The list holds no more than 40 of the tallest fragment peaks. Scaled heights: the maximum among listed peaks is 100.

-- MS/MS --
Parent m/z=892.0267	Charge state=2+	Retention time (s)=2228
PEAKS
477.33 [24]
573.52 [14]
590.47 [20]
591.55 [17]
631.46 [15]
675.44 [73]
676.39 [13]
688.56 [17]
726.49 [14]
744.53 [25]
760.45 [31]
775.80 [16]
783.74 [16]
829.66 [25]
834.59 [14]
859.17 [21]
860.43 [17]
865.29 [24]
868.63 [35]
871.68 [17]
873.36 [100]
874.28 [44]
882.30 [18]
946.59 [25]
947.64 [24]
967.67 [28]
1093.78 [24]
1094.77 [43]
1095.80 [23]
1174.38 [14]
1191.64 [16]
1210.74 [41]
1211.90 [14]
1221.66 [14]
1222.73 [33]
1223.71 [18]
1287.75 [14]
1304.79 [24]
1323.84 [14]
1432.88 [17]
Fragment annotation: 573.52 = y5, 688.56 = y6, 868.63 = b8, 967.67 = b9, 1210.74 = b11, 1211.90 = b11 M+1, 1323.84 = b12
Leading candidate: ANVSRQVIVQDISLLK
Certainty: 0.90
Elemental formula: C78H139N23O24
Calculated mass: 1782.0363 Da
Explained intensity: 16%
Backbone bonds with an ion: 5 of 15
Protein's organism: Bacillus subtilis
Neutral mass: 1782.039 Da

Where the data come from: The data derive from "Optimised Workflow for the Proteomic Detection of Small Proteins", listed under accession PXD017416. Source species: Bacillus subtilis subsp. subtilis str. 168. Proteolysis: trypsin. The technique used to fragment the peptides was CID. Fragment tolerance: 0.5 m/z.